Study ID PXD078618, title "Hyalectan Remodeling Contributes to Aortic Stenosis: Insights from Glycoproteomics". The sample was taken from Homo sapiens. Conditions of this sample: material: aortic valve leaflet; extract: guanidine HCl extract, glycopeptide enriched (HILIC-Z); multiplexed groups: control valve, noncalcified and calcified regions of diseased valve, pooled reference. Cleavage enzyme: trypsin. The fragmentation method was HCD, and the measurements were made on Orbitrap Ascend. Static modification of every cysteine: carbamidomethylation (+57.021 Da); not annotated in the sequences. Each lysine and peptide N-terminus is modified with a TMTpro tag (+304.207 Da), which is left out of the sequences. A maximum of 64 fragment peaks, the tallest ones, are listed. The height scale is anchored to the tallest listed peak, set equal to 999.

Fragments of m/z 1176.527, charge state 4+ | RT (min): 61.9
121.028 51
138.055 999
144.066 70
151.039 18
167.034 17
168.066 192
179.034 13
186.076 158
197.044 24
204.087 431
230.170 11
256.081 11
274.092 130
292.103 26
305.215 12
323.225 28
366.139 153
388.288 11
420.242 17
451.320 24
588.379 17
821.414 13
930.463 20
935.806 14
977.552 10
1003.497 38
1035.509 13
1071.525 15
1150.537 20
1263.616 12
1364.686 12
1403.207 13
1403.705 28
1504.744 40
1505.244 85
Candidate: DQCIVDDITYNVNDTFHK plus an N-glycan near 1898 Da; its composition is open - high, 90%
Peak annotations: y1 = 451.320, y2 = 588.379, b1 = 420.242, b4 = 821.414, b6 = 1035.509, b7 = 1150.537, b8 = 1263.616, HexNAc fragment = 138.055, HexNAc fragment = 144.066, HexNAc-2H2O = 168.066, HexNAc-H2O = 186.076, HexNAc = 204.087, NeuAc-H2O = 274.092, NeuAc = 292.103, HexHexNAc = 366.139, Y0+++ = 935.806, Y1+++ = 1003.497, Y0++ = 1403.207, Y1++ = 1504.744, intact tag = 305.215, Y0++ 13C = 1403.705, Y1++ 13C = 1505.244